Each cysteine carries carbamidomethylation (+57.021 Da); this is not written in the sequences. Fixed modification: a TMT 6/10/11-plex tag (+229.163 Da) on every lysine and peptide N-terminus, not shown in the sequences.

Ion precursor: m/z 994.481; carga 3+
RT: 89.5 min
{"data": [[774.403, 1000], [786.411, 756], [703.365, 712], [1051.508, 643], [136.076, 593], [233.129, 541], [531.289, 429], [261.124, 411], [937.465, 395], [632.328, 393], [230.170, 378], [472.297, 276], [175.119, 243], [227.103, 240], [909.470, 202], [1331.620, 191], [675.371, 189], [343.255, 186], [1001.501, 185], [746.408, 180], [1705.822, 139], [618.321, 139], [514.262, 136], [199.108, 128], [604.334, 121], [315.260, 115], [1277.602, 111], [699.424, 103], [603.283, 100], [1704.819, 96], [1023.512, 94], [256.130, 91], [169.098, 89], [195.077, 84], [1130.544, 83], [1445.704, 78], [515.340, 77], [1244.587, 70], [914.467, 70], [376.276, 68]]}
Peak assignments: 175.119 = y1; 531.289 = y5; 618.321 = y6; 786.411 = y8; 914.467 = y9; 1001.501 = y10; 1130.544 = y11; 1244.587 = y12; 1331.620 = y13; 1704.819 = y16; 343.255 = b1; 472.297 = b2; 632.328 = b3; 703.365 = b4; 774.403 = b5; 937.465 = b6; 1051.508 = b7; 1277.602 = b9; 514.262 = y5-NH3; 315.260 = a1; 604.334 = a3; 675.371 = a4; 746.408 = a5; 909.470 = a6; 1023.512 = a7; 169.098 = PA internal; 199.108 = PE-CO internal; 227.103 = PE internal; 233.129 = PY-CO internal; 256.130 = PAS internal; 261.124 = PY internal; 136.076 = immonium Y; 230.170 = cleaved tag; 1705.822 = y16+i
Peptide candidates:
  IECAAYNPEPYLSNESQPASPSTAR | very strong
Theoretical neutral mass: 2980.4076 Da; Share of listed intensity explained: 95%; Backbone bonds with an ion: 17 of 24; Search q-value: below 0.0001; Measured neutral mass: 2980.421 Da

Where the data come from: The sample originates from Mus musculus. Sample conditions: material: spinal cord, Triton X-100 insoluble fraction; extract: 0.5% Triton X-100 insoluble fraction. The peptides result from digestion with trypsin. Measured on Orbitrap Fusion Lumos.